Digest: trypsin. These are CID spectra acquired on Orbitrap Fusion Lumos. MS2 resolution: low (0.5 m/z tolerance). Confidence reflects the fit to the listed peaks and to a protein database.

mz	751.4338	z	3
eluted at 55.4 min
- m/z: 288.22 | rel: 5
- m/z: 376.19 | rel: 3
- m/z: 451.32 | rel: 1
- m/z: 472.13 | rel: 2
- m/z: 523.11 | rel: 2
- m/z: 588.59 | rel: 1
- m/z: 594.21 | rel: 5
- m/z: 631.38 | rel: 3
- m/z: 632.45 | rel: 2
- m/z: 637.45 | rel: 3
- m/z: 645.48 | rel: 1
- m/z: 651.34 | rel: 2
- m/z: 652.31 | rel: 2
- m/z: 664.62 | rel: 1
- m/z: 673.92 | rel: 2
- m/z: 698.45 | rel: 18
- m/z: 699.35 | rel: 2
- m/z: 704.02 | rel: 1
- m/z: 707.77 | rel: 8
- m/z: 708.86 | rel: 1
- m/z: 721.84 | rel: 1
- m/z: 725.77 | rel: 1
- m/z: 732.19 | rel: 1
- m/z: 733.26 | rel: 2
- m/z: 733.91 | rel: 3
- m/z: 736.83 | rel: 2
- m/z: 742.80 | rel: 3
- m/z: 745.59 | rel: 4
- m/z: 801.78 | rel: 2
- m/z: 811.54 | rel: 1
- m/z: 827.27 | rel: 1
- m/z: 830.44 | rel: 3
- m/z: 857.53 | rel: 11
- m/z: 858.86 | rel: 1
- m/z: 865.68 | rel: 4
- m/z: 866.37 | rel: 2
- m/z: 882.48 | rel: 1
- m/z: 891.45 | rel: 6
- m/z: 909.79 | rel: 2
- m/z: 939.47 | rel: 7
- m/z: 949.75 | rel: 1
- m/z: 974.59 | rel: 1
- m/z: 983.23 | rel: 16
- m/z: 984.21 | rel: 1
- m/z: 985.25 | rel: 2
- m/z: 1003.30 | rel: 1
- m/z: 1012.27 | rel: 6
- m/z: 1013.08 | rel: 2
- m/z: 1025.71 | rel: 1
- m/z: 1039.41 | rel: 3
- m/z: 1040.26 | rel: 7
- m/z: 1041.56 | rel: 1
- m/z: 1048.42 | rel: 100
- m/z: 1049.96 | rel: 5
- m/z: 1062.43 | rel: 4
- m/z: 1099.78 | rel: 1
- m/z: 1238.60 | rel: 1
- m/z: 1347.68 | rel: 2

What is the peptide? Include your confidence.
- [TMTpro]-AFAGPSQK[TMTpro]PETIELR | near certain

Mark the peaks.
288.22 -> y2, 376.19 -> b1, 523.11 -> b2, 594.21 -> b3, 631.38 -> y5, 698.45 -> b8^2, 745.59 -> precursor-18^3, 830.44 -> y12^2, 857.53 -> y7, 865.68 -> y13^2, 939.47 -> y14^2, 983.23 -> b13^2

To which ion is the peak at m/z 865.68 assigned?
The signal at m/z 865.68 is annotated y13^2: the last 13 residues (AGPSQKPETIELR), charge 2+.

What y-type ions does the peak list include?
y2, y5, y7, y12, y13 and y14.

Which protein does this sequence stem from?
Thrombospondin-4 (THBS4, P35443), residues 159 to 173.

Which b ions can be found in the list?
b1, b2, b3, b8 and b13.